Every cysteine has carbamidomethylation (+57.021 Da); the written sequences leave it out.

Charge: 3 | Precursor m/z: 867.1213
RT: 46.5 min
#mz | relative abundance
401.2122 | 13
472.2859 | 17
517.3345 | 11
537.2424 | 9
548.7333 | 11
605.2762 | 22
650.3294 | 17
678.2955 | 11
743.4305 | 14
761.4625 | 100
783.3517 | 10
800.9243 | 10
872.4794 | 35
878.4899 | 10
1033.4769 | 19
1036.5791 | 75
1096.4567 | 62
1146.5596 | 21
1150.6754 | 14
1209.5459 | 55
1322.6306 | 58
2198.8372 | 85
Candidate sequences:
* NVGHEISEN[Deamidated]DLLQLFQPFGVITK (confidence 85%)
Mods: deamidation on N9
Elemental formula: C118H183N29O37
Theoretical neutral mass: 2598.3330 Da
Error: +3.5 ppm
Explained intensity: 62%
Backbone bonds with an ion: 8 of 22
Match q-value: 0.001
Interpreted peaks:
| m/z | ion |
|---|---|
| 761.46 | y7 |
| 1036.58 | y9 |
| 1096.46 | b10 |
| 1322.63 | b12 |
| 1209.55 | b11 |
| 605.28 | b11^2+ |
| 650.33 | b6 |
| 517.33 | y5 |
| 548.73 | b10^2+ |
| 537.24 | b5 |

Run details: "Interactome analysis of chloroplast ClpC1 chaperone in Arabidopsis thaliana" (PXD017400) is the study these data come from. The sample was prepared from Arabidopsis thaliana. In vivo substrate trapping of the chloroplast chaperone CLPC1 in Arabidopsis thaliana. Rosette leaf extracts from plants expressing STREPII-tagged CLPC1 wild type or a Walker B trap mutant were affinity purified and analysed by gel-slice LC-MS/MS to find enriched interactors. The sample: material: rosette leaf, StrepTactin affinity eluate. Cleaved with trypsin. The instrument in this experiment was Q Exactive.